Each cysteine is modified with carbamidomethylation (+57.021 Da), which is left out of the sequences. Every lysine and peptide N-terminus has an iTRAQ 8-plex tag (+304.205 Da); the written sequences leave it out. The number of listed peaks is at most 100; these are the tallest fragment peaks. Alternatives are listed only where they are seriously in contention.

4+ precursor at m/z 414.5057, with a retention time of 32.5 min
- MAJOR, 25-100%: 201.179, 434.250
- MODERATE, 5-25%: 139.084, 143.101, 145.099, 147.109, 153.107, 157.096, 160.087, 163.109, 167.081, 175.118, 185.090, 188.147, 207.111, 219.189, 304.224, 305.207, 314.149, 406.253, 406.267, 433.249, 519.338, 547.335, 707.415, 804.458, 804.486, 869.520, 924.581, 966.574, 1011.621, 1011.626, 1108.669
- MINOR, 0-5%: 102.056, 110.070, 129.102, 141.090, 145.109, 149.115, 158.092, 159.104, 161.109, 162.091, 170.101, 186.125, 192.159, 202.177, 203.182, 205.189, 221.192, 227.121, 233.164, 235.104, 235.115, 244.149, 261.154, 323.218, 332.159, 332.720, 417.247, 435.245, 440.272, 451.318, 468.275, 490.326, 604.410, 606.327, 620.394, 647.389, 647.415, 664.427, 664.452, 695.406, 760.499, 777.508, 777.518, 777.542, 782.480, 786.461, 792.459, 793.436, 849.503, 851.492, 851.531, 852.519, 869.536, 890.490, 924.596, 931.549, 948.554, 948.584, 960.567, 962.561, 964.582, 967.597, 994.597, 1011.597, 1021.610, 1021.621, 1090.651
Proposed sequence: ELPSFLGKR
Reliability: 99%
Other contenders: none
Chemical formula: C62[13C]14H127N19[15N]2O19 | Backbone bonds with an ion: 7 of 8 | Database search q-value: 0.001 | Source protein: Protein S100-A4 (S100a4, P07091) | Protein's organism: Mus musculus | Residues the ladder does not order: G7-K8
Assignments:
| m/z | ion |
|---|---|
| 102.056 | Imm-E |
| 158.092 | y1-NH3 |
| 175.118 | y1 |
| 314.149 | internal PSF-H2O |
| 332.159 | internal PSF |
| 332.720 | y3^2 |
| 406.267 | a1 |
| 434.250 | b1 |
| 519.338 | a2 |
| 547.335 | b2 |
| 647.415 | y3-NH3 |
| 664.452 | y3 |
| 760.499 | y4-NH3 |
| 777.518 | y4 |
| 924.596 | y5 |
| 994.597 | y6-NH3 |
| 1011.626 | y6 |
| 1090.651 | y7-H2O |
| 1108.669 | y7 |

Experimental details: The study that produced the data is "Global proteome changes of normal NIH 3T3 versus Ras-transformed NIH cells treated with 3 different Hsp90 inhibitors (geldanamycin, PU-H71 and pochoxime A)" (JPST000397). This one is from Mus musculus. Protein digestion was performed with trypsin. MS used: TripleTOF 5600.